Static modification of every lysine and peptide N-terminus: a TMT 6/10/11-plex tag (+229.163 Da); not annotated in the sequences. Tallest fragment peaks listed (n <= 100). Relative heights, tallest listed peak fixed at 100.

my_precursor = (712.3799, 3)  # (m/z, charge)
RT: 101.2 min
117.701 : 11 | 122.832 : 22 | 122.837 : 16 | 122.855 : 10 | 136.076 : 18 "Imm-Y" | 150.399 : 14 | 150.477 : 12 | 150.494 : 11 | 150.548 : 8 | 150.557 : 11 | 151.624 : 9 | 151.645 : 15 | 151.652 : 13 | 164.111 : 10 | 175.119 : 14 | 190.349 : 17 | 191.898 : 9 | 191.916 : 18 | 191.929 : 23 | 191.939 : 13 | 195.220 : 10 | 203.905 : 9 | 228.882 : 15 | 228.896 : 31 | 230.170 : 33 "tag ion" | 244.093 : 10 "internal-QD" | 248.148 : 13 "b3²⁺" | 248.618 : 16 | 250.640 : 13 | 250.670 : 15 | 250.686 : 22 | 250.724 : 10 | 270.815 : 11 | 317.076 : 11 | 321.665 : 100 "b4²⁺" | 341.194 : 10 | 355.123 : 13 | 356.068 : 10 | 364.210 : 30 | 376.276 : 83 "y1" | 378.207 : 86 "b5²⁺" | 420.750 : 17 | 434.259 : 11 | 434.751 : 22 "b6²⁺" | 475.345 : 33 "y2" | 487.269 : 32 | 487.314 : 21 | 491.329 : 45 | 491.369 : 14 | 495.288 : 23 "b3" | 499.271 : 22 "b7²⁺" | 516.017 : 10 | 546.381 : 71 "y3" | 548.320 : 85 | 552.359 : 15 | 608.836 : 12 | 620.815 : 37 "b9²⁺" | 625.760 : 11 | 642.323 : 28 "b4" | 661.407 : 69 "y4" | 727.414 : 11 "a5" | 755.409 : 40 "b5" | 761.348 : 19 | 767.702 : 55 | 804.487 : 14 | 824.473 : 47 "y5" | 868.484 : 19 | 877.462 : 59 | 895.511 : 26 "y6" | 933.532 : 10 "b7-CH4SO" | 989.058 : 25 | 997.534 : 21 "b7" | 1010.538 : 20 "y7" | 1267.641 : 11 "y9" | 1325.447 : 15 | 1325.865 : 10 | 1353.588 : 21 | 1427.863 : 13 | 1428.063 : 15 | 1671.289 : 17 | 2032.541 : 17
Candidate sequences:
#1 HGAM(ox)LLEQDAYDAVK, 99%
Formula: C88[13C]8H153N21[15N]2O29S | Theoretical neutral mass: 2134.1134 Da | Share of listed intensity explained: 44% | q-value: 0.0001 | Stretches of unproven order: H1-A3

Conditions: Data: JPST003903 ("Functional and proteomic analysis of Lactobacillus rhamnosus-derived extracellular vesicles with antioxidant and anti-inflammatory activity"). Biological source: Lacticaseibacillus rhamnosus. Conditions of this sample: strain: BS-Pro-8 (KCTC 15876BP); material: bacterial vesicles (extracellular vesicles and cell-derived vesicles, pooled); method: TMT 6-plex, nano-LC C18, Orbitrap Exploris 480; tmt channels: extracellular vesicles and cell-derived vesicles. Digestion of the proteins employed trypsin. Peptide fragmentation: HCD.